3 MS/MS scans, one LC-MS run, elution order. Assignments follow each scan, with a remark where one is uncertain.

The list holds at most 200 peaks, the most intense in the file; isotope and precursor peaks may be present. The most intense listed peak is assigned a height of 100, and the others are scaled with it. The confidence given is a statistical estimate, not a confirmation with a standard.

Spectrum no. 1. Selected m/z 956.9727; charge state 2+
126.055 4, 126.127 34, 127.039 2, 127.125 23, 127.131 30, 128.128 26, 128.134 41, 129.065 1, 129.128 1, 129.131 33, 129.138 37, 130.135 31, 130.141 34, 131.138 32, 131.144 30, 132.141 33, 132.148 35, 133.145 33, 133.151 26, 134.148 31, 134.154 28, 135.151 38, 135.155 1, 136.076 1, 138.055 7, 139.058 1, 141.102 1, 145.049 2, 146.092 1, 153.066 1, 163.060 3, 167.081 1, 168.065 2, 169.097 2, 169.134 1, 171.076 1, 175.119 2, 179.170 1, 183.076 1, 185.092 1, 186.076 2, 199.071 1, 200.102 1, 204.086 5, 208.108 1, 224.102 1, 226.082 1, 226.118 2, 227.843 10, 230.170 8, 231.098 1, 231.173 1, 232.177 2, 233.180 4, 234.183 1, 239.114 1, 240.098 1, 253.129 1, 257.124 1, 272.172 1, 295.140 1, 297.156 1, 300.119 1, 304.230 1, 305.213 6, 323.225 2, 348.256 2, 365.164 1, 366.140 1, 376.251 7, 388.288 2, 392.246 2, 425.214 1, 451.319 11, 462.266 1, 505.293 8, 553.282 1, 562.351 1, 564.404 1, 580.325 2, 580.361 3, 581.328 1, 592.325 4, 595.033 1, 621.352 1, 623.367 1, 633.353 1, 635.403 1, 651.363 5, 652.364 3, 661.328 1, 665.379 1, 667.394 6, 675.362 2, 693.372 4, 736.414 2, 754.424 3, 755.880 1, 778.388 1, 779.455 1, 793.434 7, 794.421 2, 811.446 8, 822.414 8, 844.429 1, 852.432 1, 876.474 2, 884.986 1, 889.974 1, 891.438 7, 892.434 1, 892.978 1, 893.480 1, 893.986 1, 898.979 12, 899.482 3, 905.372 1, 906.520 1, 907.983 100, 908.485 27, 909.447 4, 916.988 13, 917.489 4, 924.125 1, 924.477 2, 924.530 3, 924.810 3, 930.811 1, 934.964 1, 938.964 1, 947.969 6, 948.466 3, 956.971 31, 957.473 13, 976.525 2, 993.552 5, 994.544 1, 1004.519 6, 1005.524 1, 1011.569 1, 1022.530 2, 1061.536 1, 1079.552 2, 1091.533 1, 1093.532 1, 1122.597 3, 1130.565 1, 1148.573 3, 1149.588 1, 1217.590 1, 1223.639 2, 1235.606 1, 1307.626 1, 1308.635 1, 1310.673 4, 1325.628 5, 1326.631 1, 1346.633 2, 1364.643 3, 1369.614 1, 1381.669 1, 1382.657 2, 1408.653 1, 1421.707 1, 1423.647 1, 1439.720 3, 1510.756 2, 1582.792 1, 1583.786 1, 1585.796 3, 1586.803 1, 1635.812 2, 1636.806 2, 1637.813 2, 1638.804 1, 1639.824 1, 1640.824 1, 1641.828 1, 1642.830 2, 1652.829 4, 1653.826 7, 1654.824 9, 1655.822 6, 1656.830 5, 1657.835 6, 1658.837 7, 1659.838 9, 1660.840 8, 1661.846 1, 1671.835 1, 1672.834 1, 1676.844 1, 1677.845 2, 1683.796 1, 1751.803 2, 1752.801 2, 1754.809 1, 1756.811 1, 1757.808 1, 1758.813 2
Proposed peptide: (tmtpro)-AESTES(ph)IGSSEK(tmtpro) (55%) or (tmtpro)-AESTESIGS(ph)SEK(tmtpro) (45%)
Organism: Homo sapiens
Interpreted peaks, assuming the first:
- prec-H3PO4++, 907.983
- tag reporter, 128.134
- tag reporter, 135.151
- tag reporter, 129.138
- tag reporter, 132.148
- tag reporter, 130.141
- tag reporter, 126.127
- tag reporter, 132.141
- tag reporter, 133.145
- tag reporter, 129.131
- tag reporter, 131.138
- prec++, 956.971
- tag reporter, 130.135
- tag reporter, 134.148
- tag reporter, 127.131
- tag reporter, 131.144
- tag reporter, 134.154
- prec-H3PO4++ isotope, 908.485
- tag reporter, 128.128
- tag reporter, 133.151
- tag reporter, 127.125
- prec++ isotope, 957.473
- y1, 451.319
- y5, 811.446
- b2, 505.293
- b5, 822.414
- y5-H2O, 793.434
- b1, 376.251
- b6-H3PO4, 891.438
- prec-H2O++, 947.969
- b7-H3PO4, 1004.519
- y3, 667.394
- intact tag, 305.213
- y7-H3PO4, 993.552
- b4, 693.372
- b3, 592.325
- y10-H3PO4, 1310.673
- prec-H2O++ isotope, 948.466
- y2, 580.361
- y6, 924.530
- b11-H3PO4, 1364.643
- y8-H3PO4, 1122.597
- y4, 754.424
- y11-H3PO4, 1439.720
- b9-H3PO4, 1148.573
- a1, 348.256
- y9-H3PO4, 1223.639
- y5-NH3, 794.421
- b4-H2O, 675.362
- y4-H2O, 736.414
- y6-H2O, 906.520
- tag reporter, 135.155
- b10-H3PO4, 1235.606
- b6-H3PO4 isotope, 892.434
- y2-H2O, 562.351
- a4, 665.379
- b7-H3PO4 isotope, 1005.524
- tag reporter, 129.128
- b8-H3PO4, 1061.536
- internal TE, 231.098
- y7, 1091.533
- y10, 1408.653

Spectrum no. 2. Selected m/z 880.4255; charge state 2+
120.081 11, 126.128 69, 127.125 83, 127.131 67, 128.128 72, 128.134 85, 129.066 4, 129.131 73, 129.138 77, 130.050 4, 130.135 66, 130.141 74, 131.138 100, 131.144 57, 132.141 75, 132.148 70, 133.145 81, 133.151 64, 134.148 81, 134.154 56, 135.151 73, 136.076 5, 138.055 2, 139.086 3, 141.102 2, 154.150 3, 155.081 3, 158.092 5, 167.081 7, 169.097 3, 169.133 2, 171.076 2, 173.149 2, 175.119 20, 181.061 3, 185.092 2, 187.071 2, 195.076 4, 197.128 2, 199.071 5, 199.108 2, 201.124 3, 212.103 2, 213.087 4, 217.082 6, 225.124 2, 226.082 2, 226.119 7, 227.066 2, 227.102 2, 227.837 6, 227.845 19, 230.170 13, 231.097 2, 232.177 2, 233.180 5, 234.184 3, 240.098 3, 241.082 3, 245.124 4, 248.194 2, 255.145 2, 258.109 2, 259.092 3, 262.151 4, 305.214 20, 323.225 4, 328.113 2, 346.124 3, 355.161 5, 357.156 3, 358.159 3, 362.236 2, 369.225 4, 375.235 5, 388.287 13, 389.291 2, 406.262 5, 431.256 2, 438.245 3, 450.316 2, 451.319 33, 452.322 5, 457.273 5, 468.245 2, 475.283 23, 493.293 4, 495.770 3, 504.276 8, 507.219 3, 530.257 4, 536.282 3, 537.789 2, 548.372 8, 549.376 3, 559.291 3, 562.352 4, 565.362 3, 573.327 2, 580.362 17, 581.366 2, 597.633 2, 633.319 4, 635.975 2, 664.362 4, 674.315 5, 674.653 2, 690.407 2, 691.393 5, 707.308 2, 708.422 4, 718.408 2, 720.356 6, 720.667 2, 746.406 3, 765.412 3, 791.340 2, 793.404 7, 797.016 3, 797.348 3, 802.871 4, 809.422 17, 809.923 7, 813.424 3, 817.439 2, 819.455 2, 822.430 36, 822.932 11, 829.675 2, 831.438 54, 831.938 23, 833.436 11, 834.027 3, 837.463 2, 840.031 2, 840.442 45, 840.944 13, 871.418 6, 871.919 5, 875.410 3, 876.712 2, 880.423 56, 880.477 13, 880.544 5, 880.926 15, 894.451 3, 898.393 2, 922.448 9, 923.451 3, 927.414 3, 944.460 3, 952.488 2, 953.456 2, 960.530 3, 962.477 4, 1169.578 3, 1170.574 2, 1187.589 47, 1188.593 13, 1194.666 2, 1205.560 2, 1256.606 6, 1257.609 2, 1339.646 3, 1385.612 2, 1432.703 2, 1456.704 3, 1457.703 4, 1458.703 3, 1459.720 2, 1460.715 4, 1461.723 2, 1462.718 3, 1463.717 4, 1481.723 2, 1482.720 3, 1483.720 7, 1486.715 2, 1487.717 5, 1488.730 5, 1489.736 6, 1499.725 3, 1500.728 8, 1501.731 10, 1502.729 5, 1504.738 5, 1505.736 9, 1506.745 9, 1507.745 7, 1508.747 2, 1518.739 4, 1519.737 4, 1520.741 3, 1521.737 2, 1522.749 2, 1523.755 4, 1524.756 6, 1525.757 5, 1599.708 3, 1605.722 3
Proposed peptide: (tmtpro)-TS(ph)PQELSEELSR (99%)
PTMs: a TMTpro tag on the N-terminus and phosphorylation on S2; Calculated mass: 1758.8362 Da; Bond coverage: 10 of 11; Organism: Homo sapiens
Interpreted peaks:
- tag reporter, 131.138
- tag reporter, 128.134
- tag reporter, 127.125
- tag reporter, 133.145
- tag reporter, 134.148
- tag reporter, 129.138
- tag reporter, 132.141
- tag reporter, 130.141
- tag reporter, 129.131
- tag reporter, 135.151
- tag reporter, 128.128
- tag reporter, 132.148
- tag reporter, 126.128
- tag reporter, 127.131
- tag reporter, 130.135
- tag reporter, 133.151
- tag reporter, 131.144
- prec++, 880.423
- tag reporter, 134.154
- prec-H3PO4++, 831.438
- y10, 1187.589
- prec-H3PO4++ isotope, 831.938
- b2-H3PO4, 475.283
- intact tag, 305.214
- y1, 175.119
- prec++ isotope, 880.926
- y10 isotope, 1188.593
- y7, 833.436
- y4, 504.276
- prec-H2O++, 871.418
- y11-H3PO4, 1256.606
- y6, 720.356
- y1-NH3, 158.092
- y3, 375.235
- b1, 406.262
- internal PQE, 355.161
- prec-H2O++ isotope, 871.919
- y8, 962.477
- y2-NH3, 245.124
- y2, 262.151
- y5, 633.319
- y10-H2O, 1169.578
- b5, 927.414
- internal SEE, 346.124
- y8-H2O, 944.460
- y10-H2O isotope, 1170.574
- b9, 1385.612
- y11-H3PO4 isotope, 1257.609
- internal PQEL, 468.245
- internal SEE-H2O, 328.113

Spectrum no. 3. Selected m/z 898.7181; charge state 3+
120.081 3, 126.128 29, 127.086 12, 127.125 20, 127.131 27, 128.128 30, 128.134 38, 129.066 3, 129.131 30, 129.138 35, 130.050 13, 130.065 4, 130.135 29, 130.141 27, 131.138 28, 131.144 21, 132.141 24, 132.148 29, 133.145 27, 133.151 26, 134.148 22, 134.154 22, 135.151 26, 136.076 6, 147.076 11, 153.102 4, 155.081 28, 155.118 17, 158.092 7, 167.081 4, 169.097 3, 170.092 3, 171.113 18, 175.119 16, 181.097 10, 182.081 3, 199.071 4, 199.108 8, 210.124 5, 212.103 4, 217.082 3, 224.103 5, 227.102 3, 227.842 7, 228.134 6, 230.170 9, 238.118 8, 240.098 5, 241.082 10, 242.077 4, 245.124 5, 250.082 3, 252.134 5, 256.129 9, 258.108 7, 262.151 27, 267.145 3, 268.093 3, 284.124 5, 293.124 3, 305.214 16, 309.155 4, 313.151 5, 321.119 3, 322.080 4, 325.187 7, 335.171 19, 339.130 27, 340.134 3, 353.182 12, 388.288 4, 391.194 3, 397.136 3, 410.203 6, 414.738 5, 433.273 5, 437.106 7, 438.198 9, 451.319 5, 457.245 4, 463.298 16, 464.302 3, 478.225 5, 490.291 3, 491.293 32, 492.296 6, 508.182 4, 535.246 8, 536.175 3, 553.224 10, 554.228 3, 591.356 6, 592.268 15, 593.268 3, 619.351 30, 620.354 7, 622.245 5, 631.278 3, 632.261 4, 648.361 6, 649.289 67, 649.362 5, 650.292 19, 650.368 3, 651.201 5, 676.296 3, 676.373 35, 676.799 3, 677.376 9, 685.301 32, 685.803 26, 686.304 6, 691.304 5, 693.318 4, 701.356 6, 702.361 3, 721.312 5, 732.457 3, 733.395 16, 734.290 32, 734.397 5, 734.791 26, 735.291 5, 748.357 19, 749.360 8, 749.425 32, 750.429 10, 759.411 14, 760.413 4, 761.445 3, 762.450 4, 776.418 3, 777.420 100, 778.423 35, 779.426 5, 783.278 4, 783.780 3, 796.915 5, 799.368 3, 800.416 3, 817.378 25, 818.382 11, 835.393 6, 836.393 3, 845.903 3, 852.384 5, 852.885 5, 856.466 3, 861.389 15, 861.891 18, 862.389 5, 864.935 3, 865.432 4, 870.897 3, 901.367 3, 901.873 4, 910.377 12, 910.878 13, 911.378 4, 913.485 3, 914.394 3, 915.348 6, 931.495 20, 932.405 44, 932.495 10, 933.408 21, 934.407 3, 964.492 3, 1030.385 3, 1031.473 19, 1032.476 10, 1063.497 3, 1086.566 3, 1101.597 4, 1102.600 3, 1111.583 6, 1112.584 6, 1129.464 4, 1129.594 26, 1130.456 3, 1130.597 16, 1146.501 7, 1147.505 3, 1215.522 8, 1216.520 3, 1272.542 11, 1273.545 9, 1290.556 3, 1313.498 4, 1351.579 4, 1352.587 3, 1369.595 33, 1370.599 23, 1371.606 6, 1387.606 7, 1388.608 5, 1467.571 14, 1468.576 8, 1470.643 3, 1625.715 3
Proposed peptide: (tmtpro)-WQGTPGPTPGS(ph)DVDS(ph)VGGGSESR (99%)
PTMs: a TMTpro tag on the N-terminus, phosphorylation on S11 and phosphorylation on S15; Calculated mass: 2693.1332 Da; Bond coverage: 16 of 22; Organism: Homo sapiens
Interpreted peaks:
- b4, 777.420
- y7, 649.289
- y10-H3PO4, 932.405
- tag reporter, 128.134
- tag reporter, 129.138
- b4 isotope, 778.423
- b3, 676.373
- b1, 491.293
- a4, 749.425
- y15-H3PO4++, 734.290
- tag reporter, 129.131
- tag reporter, 128.128
- b2, 619.351
- tag reporter, 126.128
- tag reporter, 130.135
- tag reporter, 132.148
- internal PG, 155.081
- tag reporter, 131.138
- y2, 262.151
- tag reporter, 130.141
- tag reporter, 133.145
- tag reporter, 127.131
- tag reporter, 133.151
- b8, 1129.594
- tag reporter, 135.151
- y15-H3PO4++ isotope, 734.791
- y9-H3PO4, 817.378
- tag reporter, 132.141
- tag reporter, 134.148
- tag reporter, 134.154
- tag reporter, 131.144
- y10-H3PO4 isotope, 933.408
- b6, 931.495
- tag reporter, 127.125
- y11-H3PO4, 1031.473
- y8, 748.357
- y7 isotope, 650.292
- internal TP-CO, 171.113
- b8 isotope, 1130.597
- intact tag, 305.214
- a1, 463.298
- y1, 175.119
- y6, 592.268
- b4-H2O, 759.411
- y15-H3PO4, 1467.571
- y19-H3PO4++ isotope, 910.878
- internal PG-CO, 127.086
- y19-H3PO4++, 910.377
- internal TPGP, 353.182
- y9-H3PO4 isotope, 818.382
- b6 isotope, 932.495
- y11-H3PO4 isotope, 1032.476
- a4 isotope, 750.429
- internal TP-H2O, 181.097
- internal GTP, 256.129
- b3 isotope, 677.376
- y15-H3PO4 isotope, 1468.576
- internal GTP-H2O, 238.118
- internal TP, 199.108
- y5, 535.246
- y8 isotope, 749.360
- b2 isotope, 620.354
- internal PGS(ph)D, 437.106
- y12-H3PO4, 1146.501
- y1-NH3, 158.092
- b8-H2O, 1111.583
- b1 isotope, 492.296
- a2, 591.356
- y9, 915.348
- b8-H2O isotope, 1112.584
- y22+++, 735.291
- y2-NH3, 245.124
- internal GTPG, 313.151
- y4, 478.225
- internal PGS(ph)DVD, 651.201
- internal PGP, 252.134
- b4 2nd isotope, 779.426
- a8, 1101.597
- y15++, 783.278
- internal SE-H2O, 199.071
- b4-H2O isotope, 760.413
- y19-H3PO4++ 2nd isotope, 911.378
- internal PGS(ph), 322.080
- y13-H3PO4, 1313.498
- y7-NH3, 632.261
- y10, 1030.385
- y6 isotope, 593.268
- y15++ isotope, 783.780
- internal PGS(ph)DV, 536.175
- y3, 391.194
- y7-H2O, 631.278
- y12-H3PO4 isotope, 1147.505
- internal SE, 217.082
- y10-H3PO4 2nd isotope, 934.407
- b6-H2O, 913.485
- a8 isotope, 1102.600
- a1 isotope, 464.302
- b5-H2O, 856.466

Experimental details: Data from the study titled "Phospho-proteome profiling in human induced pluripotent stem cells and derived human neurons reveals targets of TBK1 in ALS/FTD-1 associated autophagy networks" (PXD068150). This sample is of Homo sapiens origin. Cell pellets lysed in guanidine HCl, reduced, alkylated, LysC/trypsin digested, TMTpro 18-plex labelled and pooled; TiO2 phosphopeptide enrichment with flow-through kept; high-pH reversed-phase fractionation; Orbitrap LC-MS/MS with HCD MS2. Conditions of this sample: method: TMTpro 18-plex, Orbitrap HCD MS2. Protein cleavage by trypsin. Method used for fragmentation: HCD.